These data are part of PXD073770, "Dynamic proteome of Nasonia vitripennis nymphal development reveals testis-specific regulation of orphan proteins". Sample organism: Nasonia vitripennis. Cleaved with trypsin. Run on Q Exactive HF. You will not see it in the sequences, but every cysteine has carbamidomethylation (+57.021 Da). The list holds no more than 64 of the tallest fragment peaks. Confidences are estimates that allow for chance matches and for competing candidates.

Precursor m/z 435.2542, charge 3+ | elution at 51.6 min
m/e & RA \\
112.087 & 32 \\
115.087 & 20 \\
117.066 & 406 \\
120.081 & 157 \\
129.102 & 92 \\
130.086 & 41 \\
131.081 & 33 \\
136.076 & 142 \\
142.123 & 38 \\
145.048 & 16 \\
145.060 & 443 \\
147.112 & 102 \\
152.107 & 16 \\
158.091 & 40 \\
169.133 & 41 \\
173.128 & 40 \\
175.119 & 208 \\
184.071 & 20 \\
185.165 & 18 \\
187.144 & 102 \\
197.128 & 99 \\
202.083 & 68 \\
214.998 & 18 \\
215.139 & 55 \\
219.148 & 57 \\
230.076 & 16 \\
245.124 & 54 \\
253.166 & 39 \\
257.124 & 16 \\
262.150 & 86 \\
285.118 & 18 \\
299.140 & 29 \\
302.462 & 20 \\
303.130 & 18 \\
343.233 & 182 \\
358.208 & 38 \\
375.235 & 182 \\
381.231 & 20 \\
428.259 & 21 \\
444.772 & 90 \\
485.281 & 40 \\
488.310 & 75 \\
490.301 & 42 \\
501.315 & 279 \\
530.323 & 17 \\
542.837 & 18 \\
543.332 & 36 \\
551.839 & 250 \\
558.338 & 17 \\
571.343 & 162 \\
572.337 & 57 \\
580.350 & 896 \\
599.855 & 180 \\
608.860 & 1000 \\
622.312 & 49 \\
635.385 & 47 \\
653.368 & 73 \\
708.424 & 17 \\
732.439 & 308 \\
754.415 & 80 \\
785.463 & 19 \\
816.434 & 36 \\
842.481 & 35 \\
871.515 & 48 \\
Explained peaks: y1 (175.12); y2 (262.15); y3 (375.24); y5 (635.39); y6 (732.44); y7++ (444.77); y8++ (501.32); y9++ (551.84); y10++ (580.35); y11++ (608.86); b2 (145.06); b3 (202.08); b4 (303.13); b8 (816.43); y1-NH3 (158.09); y2-NH3 (245.12); y3-NH3 (358.21); y7-NH3 (871.52); y9-H2O++ (542.84); y10-H2O++ (571.34); y11-H2O++ (599.86); b3-H2O (184.07); b4-H2O (285.12); a2 (117.07); internal GTLR (428.26); R-NH3 immonium (112.09); F immonium (120.08)
Proposed peptide: SGGTLRPFILSR
Confidence: very high, 99%
Modifications: none | Chemical formula: C58H98N18O16 | Calculated monoisotopic mass: 1302.7408 Da | Error: -0.0 ppm | Backbone bonds with an ion: 11 of 11 | From protein: Glucosidase II subunit alpha (A0A7M6URH4) | Organism: Nasonia vitripennis | Residues whose order the peaks leave open: none
Probable co-eluting peptide: LTYFPVK, 2+, precursor 434.25. Ions: y1 (147.11); b2 (215.14); y3 (343.23); y4 (490.30); y5 (653.37); y6 (754.42)